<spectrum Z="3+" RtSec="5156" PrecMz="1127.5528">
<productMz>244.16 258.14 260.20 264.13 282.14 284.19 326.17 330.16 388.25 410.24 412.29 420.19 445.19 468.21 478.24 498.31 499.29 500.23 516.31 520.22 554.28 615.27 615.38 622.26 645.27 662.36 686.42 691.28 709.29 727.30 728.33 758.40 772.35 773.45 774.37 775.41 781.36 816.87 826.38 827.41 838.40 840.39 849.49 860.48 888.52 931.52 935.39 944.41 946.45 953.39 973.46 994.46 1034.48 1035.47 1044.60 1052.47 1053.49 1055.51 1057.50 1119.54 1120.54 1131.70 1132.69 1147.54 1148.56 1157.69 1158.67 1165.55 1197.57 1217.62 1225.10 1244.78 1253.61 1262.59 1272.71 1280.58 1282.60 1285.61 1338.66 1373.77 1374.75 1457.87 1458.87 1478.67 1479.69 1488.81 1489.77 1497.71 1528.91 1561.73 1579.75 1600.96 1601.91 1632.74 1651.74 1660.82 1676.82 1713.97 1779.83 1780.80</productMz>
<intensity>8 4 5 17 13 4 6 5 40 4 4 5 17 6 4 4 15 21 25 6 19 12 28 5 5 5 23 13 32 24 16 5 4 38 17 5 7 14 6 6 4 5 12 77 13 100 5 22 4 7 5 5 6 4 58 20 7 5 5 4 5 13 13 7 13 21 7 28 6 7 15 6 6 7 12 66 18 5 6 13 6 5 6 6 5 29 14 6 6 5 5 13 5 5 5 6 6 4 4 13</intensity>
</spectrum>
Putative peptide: YGSFGAGSPEVLDPTTAEIDTDILASSAVQGALK
Assignment confidence: fairly high
Error: -9.0 ppm
Bond coverage: 20 of 33
Protein match: Uncharacterized protein (PHATRDRAFT_33928, B7FU92)
Position in protein: 65-98
Measured neutral mass: 3379.637 Da
Peak labels:
| m/z | ion |
|---|---|
| 931.52 | y10 |
| 860.48 | y9 |
| 1280.58 | b13 |
| 1044.60 | y11 |
| 388.25 | y4 |
| 773.45 | y8 |
| 709.29 | b8-H2O |
| 1488.81 | y15 |
| 1165.55 | b12 |
| 615.38 | y6 |
| 516.31 | y5 |
| 727.30 | b8 |
| 686.42 | y7 |
| 1157.69 | y12 |
| 1052.47 | b11 |
| 554.28 | internal PEVLD |
| 445.19 | internal IDTD |
| 499.29 | y5-NH3 |
| 1373.77 | y14 |
| 1272.71 | y13 |
| 1147.54 | b12-H2O |
| 1262.59 | b13-H2O |
| 953.39 | b10 |
| 326.17 | internal PEV |
| 1478.67 | b15 |
| 622.26 | b7-H2O |
| 260.20 | y2 |
| 1561.73 | b16-H2O |
| 330.16 | internal IDT |
| 1632.74 | b17-H2O |
| 935.39 | b10-H2O |
| 258.14 | internal SAV |
| 1779.83 | b18 |

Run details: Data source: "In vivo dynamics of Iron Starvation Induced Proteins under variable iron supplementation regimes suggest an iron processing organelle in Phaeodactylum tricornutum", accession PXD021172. Biological source: Phaeodactylum tricornutum. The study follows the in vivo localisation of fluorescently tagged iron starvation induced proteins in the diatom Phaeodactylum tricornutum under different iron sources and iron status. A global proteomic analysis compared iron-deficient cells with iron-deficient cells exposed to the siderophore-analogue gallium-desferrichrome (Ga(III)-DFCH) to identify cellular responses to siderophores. Sample conditions: material: cells. The enzyme used for digestion was trypsin. Measured on Q Exactive Plus.